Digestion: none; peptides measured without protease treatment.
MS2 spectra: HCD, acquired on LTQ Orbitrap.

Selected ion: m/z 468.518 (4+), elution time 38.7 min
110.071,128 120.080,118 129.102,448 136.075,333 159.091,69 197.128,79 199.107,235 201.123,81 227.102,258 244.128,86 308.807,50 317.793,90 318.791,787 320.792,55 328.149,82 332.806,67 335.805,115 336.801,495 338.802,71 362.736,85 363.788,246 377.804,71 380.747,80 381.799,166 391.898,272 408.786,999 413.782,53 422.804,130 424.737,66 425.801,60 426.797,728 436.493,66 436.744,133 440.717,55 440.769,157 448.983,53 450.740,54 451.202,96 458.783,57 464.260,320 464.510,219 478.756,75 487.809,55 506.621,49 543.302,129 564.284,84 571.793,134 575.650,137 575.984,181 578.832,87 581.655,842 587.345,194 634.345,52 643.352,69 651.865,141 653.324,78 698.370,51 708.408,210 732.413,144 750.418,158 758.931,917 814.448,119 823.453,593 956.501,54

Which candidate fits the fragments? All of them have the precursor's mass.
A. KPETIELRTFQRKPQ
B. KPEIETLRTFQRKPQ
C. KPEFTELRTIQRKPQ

KPETIELRTFQRKPQ, listed as A.

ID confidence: high, 99%
Peak assignments:
- imm(F), 120.080
- y2-NH3, 227.102
- y2, 244.128
- internal PET, 328.149
- y9^3, 391.898
- y14^4, 436.493
- y14^4+i, 436.744
- precursor-NH3^4, 464.260
- precursor-NH3^4+i, 464.510
- y9-NH3^2, 578.832
- y14^3, 581.655
- y9^2, 587.345
- y10-NH3^2, 643.352
- y10^2, 651.865
- b6, 698.370
- y11^2, 708.408
- b12^2, 750.418
- y12^2, 758.931
- y13-H2O^2, 814.448
- y13^2, 823.453